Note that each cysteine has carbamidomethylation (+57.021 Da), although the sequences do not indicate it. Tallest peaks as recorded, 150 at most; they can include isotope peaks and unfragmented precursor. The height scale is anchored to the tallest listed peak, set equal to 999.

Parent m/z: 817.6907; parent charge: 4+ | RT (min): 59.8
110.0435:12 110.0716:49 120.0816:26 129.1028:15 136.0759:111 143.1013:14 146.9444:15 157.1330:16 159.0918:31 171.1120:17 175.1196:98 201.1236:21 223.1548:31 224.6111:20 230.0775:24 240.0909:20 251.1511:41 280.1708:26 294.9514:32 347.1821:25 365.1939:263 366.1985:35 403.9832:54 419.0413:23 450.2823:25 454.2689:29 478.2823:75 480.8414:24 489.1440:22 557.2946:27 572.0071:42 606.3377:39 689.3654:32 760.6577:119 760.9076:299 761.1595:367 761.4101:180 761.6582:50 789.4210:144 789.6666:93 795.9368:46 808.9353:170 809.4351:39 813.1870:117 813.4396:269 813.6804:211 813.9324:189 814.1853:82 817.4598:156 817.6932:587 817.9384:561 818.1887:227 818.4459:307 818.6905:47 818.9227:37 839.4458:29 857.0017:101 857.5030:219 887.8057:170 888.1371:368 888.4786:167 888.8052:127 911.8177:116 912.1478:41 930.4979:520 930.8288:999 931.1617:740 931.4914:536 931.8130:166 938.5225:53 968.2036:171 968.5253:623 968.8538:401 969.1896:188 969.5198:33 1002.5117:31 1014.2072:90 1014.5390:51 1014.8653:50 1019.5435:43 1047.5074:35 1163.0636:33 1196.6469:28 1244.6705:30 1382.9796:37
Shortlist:
- INHLGAPSPRYLELDLTSGALFVNERIDR via the M+1 peak - 90%
Modifications: none | Chemical formula: C145H232N42O44 | Calculated mass: 3265.7208 Da | Share of listed intensity explained: 52% | Organism: Homo sapiens
Matched peaks: 930.8288 (y25 3+ isotope), 931.1617 (y25 3+ 2nd isotope), 931.4914 (y25 3+ 3rd isotope), 930.4979 (y25 3+), 888.1371 (y23 3+ isotope), 761.1595 (y27 4+ 2nd isotope), 760.9076 (y27 4+ isotope), 813.4396 (prec-NH3 4+ isotope), 365.1939 (b3), 761.4101 (y27 4+ 3rd isotope), 968.2036 (y26 3+), 887.8057 (y23 3+), 888.4786 (y23 3+ 2nd isotope), 789.4210 (b22 3+), 888.8052 (y23 3+ 3rd isotope), 760.6577 (y27 4+), 813.1870 (prec-NH3 4+), 136.0759 (immonium Y), 175.1196 (y1), 478.2823 (b4), 110.0716 (immonium H), 795.9368 (y14 2+), 606.3377 (b6), 366.1985 (b3 isotope), 280.1708 (y4 2+), 120.0816 (immonium F), 450.2823 (a4), 347.1821 (b3-H2O)

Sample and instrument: Material from Homo sapiens was analysed. Cleavage enzyme: trypsin. Fragmentation method: HCD.